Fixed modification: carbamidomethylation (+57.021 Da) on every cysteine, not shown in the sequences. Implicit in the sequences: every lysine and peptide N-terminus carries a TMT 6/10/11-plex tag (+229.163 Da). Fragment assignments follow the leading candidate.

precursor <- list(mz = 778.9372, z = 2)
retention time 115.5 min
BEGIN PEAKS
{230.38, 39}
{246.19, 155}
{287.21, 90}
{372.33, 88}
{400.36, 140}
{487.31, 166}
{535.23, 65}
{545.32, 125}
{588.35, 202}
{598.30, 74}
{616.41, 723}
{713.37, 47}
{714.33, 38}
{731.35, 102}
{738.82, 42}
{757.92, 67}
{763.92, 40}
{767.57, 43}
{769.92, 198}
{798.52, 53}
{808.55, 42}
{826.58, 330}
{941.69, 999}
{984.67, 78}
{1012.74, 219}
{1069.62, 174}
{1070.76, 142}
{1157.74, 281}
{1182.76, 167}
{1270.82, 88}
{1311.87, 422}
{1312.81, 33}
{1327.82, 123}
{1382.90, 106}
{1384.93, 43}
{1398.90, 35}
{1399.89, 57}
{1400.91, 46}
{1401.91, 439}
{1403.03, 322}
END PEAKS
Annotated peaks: y2 (246.19), y5 (545.32), y6 (731.35), y8 (941.69), y10 (1157.74), y11 (1270.82), b1 (287.21), b2 (400.36), b3 (487.31), b4 (616.41), b6 (826.58), b7 (1012.74), b8 (1069.62), b9 (1182.76), b10 (1311.87), b11 (1382.90), b4-H2O (598.30), b6-H2O (808.55), a2 (372.33), a4 (588.35), a6 (798.52), a7 (984.67), precursor-H2O(2+) (769.92), b10 M+1 (1312.81)
Match: GLSEPLWGIEAR [0.99]
Modified residues: only the fixed ones; Chemical formula: C68[13C]4H114N17[15N]O20; Mass error: +2.4 ppm; Bonds covered: 10 of 11; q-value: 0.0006; Protein: Beta-alanine synthase (PAPYR_7641, A0ABQ8UCJ0); Residues: 265-276; Taxon: Paratrimastix pyriformis; Order not shown by the fragments: P5-L6

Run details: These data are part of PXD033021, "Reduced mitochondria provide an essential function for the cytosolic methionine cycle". Sample from Paratrimastix pyriformis. Sample details: material: cells; tmt channels: differential centrifugation subcellular fractions (LOPIT). Enzymatic digestion was performed using trypsin. The mass spectrometer used was Orbitrap Fusion, with CID as the fragmentation method. MS2 resolution: low (0.5 m/z tolerance).